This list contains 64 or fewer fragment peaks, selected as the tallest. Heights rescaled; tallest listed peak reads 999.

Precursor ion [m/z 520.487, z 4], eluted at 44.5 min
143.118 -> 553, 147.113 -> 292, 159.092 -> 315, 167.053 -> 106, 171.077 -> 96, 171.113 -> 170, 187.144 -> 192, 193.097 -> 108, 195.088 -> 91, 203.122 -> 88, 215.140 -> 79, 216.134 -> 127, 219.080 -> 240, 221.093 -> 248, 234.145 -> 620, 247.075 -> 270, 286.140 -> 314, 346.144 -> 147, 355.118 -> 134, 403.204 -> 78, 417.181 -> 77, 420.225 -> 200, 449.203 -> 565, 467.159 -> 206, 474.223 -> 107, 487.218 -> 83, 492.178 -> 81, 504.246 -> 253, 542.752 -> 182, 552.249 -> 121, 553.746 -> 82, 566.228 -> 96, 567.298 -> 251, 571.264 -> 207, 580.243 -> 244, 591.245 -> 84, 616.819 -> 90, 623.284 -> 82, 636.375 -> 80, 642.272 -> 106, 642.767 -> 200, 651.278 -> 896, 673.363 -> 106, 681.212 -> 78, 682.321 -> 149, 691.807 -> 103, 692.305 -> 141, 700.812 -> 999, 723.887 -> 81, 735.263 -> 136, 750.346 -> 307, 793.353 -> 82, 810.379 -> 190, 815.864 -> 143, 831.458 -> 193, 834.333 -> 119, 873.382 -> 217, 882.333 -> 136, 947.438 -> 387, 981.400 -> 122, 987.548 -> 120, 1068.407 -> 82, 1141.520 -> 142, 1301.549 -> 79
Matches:
- YGIDMVVC[Carbamidomethyl]GHHQDFWSK, probability 0.99
PTMs: carbamidomethylation on C8; Monoisotopic mass: 2077.9139 Da; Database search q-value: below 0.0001; Protein match: Universal stress protein A (uspA, P60004); Position in protein: 102-118; Protein's organism: Photorhabdus laumondii; Residues the ladder does not order: Y1-G2
Ions assigned:
143.118 -> 553 (internal GI-CO), 147.113 -> 292 (y(1)), 159.092 -> 315 (immonium W), 167.053 -> 106 (?), 171.077 -> 96 (?), 171.113 -> 170 (internal GI), 187.144 -> 192 (?), 193.097 -> 108 (a(2)), 195.088 -> 91 (internal GH), 203.122 -> 88 (?), 215.140 -> 79 (?), 216.134 -> 127 (y(2)-H2O), 219.080 -> 240 (internal DM-CO), 221.093 -> 248 (b(2)), 234.145 -> 620 (y(2)), 247.075 -> 270 (internal DM), 286.140 -> 314 (internal GID), 346.144 -> 147 (internal DMV), 355.118 -> 134 (internal C[Carbamidomethyl]GH), 403.204 -> 78 (?), 417.181 -> 77 (internal GIDM), 420.225 -> 200 (y(3)), 449.203 -> 565 (b(4)), 467.159 -> 206 (?), 474.223 -> 107 (y(7)++), 487.218 -> 83 (?), 492.178 -> 81 (internal C[Carbamidomethyl]GHH), 504.246 -> 253 (?), 542.752 -> 182 (y(8)++), 552.249 -> 121 (a(5)), 553.746 -> 82 (?), 566.228 -> 96 (?), 567.298 -> 251 (y(4)), 571.264 -> 207 (y(9)++), 580.243 -> 244 (b(5)), 591.245 -> 84 (?), 616.819 -> 90 (?), 623.284 -> 82 (?), 636.375 -> 80 (?), 642.272 -> 106 (y(10)-H2O++), 642.767 -> 200 (y(10)-NH3++), 651.278 -> 896 (y(10)++), 673.363 -> 106 (?), 681.212 -> 78 (?), 682.321 -> 149 (y(5)), 691.807 -> 103 (y(11)-H2O++), 692.305 -> 141 (y(11)-NH3++), 700.812 -> 999 (y(11)++), 723.887 -> 81 (?), 735.263 -> 136 (?), 750.346 -> 307 (y(12)++), 793.353 -> 82 (y(6)-NH3), 810.379 -> 190 (y(6)), 815.864 -> 143 (y(13)++), 831.458 -> 193 (?), 834.333 -> 119 (?), 873.382 -> 217 (y(14)++), 882.333 -> 136 (?), 947.438 -> 387 (y(7)), 981.400 -> 122 (?), 987.548 -> 120 (?), 1068.407 -> 82 (?), 1141.520 -> 142 (y(9)), 1301.549 -> 79 (y(10))

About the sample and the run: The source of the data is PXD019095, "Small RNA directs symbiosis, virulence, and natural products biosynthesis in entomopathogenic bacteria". Species: Photorhabdus laumondii. enzyme=trypsin. Mass spectrometer used: Q Exactive.